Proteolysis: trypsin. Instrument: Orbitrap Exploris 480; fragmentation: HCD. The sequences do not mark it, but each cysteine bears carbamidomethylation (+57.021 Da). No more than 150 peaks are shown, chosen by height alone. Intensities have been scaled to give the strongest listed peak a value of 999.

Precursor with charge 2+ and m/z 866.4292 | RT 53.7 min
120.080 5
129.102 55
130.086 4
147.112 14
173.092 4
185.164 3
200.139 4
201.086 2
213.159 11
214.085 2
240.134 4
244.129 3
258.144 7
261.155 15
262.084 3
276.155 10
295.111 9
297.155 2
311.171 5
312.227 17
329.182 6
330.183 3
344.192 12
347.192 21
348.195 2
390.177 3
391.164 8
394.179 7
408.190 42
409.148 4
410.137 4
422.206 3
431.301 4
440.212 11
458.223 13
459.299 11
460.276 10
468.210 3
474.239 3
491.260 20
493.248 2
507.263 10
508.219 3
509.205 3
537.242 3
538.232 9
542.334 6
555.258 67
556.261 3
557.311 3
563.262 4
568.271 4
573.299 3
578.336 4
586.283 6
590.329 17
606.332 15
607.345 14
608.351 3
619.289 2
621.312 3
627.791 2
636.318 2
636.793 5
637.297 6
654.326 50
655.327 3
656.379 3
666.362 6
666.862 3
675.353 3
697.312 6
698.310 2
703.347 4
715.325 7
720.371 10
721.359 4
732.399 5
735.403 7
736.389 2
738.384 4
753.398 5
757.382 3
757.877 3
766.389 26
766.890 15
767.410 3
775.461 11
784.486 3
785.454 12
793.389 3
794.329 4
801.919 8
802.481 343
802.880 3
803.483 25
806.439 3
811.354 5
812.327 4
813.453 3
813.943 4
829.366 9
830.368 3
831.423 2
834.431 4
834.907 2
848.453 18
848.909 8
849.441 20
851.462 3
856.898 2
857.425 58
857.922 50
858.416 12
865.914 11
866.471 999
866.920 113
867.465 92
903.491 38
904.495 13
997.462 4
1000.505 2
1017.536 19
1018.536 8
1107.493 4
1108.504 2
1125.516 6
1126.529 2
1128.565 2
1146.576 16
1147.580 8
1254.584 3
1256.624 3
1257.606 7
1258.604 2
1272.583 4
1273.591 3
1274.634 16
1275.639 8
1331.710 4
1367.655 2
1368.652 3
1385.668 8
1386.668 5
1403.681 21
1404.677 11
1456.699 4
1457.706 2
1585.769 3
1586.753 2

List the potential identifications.
1) EAKEQENPAQFLAEK, 99%

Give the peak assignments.
120.080 (imm F), 129.102 (y1-H2O), 130.086 (y1-NH3), 147.112 (y1), 173.092 (a2), 201.086 (b2), 258.144 (y2-H2O), 276.155 (y2), 297.155 (int(PAQ)), 311.171 (b3-H2O), 329.182 (b3), 330.183 (b3 M+1), 347.192 (y3), 348.195 (y3 M+1), 440.212 (b4-H2O), 458.223 (b4), 460.276 (y4), 557.311 (int(PAQFL)), 563.262 (b10 2+), 568.271 (b5-H2O), 586.283 (b5), 607.345 (y5), 608.351 (y5 M+1), 627.791 (b11-H2O 2+), 636.793 (b11 2+), 637.297 (b11 2+ M+1), 697.312 (b6-H2O), 698.310 (b6-H2O M+1), 715.325 (b6), 735.403 (y6), 757.382 (y13-H2O 2+), 757.877 (y13-NH3 2+), 766.389 (y13 2+), 766.890 (y13 2+ M+1), 806.439 (y7), 811.354 (b7-H2O), 829.366 (b7), 830.368 (b7 M+1), 857.425 (precursor-H2O 2+), 857.922 (precursor-H2O 2+ M+1), 903.491 (y8), 904.495 (y8 M+1), 997.462 (b9), 1000.505 (y9-NH3), 1017.536 (y9), 1018.536 (y9 M+1), 1125.516 (b10), 1126.529 (b10 M+1), 1128.565 (y10-H2O), 1146.576 (y10), 1147.580 (y10 M+1), 1254.584 (b11-H2O), 1256.624 (y11-H2O), 1257.606 (y11-NH3), 1258.604 (y11-NH3 M+1), 1272.583 (b11), 1273.591 (b11 M+1), 1274.634 (y11), 1275.639 (y11 M+1), 1367.655 (b12-H2O), 1368.652 (b12-NH3), 1385.668 (b12), 1386.668 (b12 M+1), 1403.681 (y12), 1404.677 (y12 M+1), 1456.699 (b13), 1457.706 (b13 M+1)

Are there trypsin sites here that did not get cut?
The sequence shows 1: after K3.

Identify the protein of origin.
Propionyl-CoA carboxylase beta chain (DW712_15605, A0A139KY64, Bacteroides intestinalis), residues 446 to 460 (other genes whose proteins hold it: 1).

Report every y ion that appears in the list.
y1, y2, y3, y4, y5, y6, y7, y8, y9, y10, y11, y12 and y13.

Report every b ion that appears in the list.
b2, b3, b4, b5, b6, b7, b9, b10, b11, b12 and b13.